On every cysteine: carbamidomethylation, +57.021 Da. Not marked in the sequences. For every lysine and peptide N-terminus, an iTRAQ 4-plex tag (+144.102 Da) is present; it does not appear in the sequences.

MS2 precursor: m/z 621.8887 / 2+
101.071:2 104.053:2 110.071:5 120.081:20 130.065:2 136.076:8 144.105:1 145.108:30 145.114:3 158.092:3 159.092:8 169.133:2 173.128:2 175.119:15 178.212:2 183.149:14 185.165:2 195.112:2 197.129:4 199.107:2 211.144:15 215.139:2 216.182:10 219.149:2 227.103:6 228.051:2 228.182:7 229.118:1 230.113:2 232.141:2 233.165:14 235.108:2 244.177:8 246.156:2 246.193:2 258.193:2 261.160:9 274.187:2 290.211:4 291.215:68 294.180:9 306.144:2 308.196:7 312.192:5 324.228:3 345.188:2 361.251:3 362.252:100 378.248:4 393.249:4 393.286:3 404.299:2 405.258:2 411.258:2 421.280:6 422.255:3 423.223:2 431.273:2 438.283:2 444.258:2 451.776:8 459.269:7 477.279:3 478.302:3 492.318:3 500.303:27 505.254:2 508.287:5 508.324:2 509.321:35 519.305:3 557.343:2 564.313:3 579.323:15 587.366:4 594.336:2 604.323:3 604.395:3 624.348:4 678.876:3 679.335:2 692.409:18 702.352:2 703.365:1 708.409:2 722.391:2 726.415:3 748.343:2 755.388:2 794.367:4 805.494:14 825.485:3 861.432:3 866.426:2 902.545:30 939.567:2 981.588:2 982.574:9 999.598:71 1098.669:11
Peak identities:
175.12  y1 +R
274.19  y2 +V
508.29  y4 +SF
579.32  y5 +A
692.41  y6 +I
805.49  y7 +L
902.55  y8 +P
451.78  y8++
999.60  y9 +P
500.30  y9++
244.18  b1 +V
438.28  b3 +PP
158.09  y1-NH3
981.59  y9-H2O
982.57  y9-NH3
216.18  a1
306.14  int ASF
308.20  int PPL
324.23  int PLI
421.28  int PPLI
492.32  int PPLIA
120.08  Imm-F
145.11  cleaved tag
Ranking:
* VPPLIASFVR, 99%
Calculated mass: 1241.7618 Da
Error: +0.9 ppm
Matched intensity: 40%
Cleavages seen: 8 of 9
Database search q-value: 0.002
Species: Mus musculus
Order not fixed by the main ion series: S7-F8

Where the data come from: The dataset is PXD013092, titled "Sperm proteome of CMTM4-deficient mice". Derived from Mus musculus. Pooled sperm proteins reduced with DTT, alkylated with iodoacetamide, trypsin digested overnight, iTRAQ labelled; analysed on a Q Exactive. Sample conditions: material: sperm; itraq mix: Cmtm4 knockout and wild type. Cleavage enzyme: trypsin. The spectra were recorded on Q Exactive.